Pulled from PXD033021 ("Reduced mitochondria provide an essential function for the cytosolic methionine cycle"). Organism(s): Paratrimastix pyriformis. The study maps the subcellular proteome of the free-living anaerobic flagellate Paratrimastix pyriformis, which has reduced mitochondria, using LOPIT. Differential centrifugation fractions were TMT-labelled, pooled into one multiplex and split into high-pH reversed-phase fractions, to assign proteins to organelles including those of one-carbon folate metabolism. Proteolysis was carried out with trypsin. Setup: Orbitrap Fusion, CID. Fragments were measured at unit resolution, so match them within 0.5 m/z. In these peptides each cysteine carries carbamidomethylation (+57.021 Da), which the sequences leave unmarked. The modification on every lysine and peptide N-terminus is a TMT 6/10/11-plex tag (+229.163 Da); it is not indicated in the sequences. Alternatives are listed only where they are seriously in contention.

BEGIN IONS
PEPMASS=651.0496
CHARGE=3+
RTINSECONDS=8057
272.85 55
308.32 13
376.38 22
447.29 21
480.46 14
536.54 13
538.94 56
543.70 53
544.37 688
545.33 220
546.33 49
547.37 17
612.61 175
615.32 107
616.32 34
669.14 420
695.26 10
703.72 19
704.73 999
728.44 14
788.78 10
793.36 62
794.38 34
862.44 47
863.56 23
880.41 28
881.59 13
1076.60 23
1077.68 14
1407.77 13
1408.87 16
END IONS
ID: TFTDVSPVFLAPAK, high
Molecular formula: C87[13C]8H149N17[15N]2O24
Share of listed intensity explained: 93%
Bonds covered: 8 of 13
Protein: Narbonolide/10-deoxymethynolide synthase PikA1 (PAPYR_8948, A0ABQ8U9J5)
Species: Paratrimastix pyriformis
Neutral mass: 1950.127 Da
Peptide ends: one end was not made by the enzyme
Order taken from the database: T1-V5, P7-V8
Fragment assignments:
y3++: 272.85
y1: 376.38
y2: 447.29
b8++: 538.94
y3: 544.37
y3 isotope: 545.33
b9++: 612.61
y4: 615.32
y4 isotope: 616.32
b10++: 669.14
b11++: 704.73
y5: 728.44
b5: 793.36
b5 isotope: 794.38
b6-H2O: 862.44
b6-H2O isotope: 863.56
b6: 880.41
b6 isotope: 881.59
b8: 1076.60
b8 isotope: 1077.68
b11: 1407.77